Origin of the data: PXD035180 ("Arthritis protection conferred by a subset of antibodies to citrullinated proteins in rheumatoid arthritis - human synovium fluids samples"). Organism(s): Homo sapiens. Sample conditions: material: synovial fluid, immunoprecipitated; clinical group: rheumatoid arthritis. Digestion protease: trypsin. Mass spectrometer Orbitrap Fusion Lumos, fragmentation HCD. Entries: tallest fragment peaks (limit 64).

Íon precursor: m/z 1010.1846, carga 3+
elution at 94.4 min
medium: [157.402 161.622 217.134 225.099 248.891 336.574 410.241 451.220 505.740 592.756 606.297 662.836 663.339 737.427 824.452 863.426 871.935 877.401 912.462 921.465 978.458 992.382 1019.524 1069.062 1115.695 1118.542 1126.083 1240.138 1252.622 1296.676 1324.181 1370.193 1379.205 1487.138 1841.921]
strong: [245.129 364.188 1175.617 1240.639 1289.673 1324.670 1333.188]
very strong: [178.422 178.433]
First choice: SHDELPRTFQIPGYTVPVVNVEVSPFT
How sure: 90%
Alternatives: nothing close
Formula: C139H210N34O42; Monoisotopic mass: 3027.5342 Da; Mass error: -0.7 ppm; Cleavages seen: 12 of 26; From protein: Apolipoprotein B-100 (APOB, P04114); Measured neutral mass: 3027.532 Da
Ions assigned: 217.134 -> int. PF-CO, 225.099 -> b(2), 245.129 -> int. PF, 364.188 -> y(3), 410.241 -> int. PVVN, 451.220 -> y(4), 606.297 -> b(10)++, 662.836 -> b(11)++, 663.339 -> b(11)++ M+1, 871.935 -> b(15)++, 912.462 -> b(16)-H2O++, 921.465 -> b(16)++, 1019.524 -> b(18)++, 1069.062 -> b(19)++, 1126.083 -> b(20)++, 1175.617 -> b(21)++, 1240.138 -> b(22)++, 1240.639 -> b(22)++ M+1, 1289.673 -> b(23)++, 1296.676 -> a(11), 1324.181 -> b(24)-H2O++, 1324.670 -> b(11), 1333.188 -> b(24)++, 1841.921 -> b(16)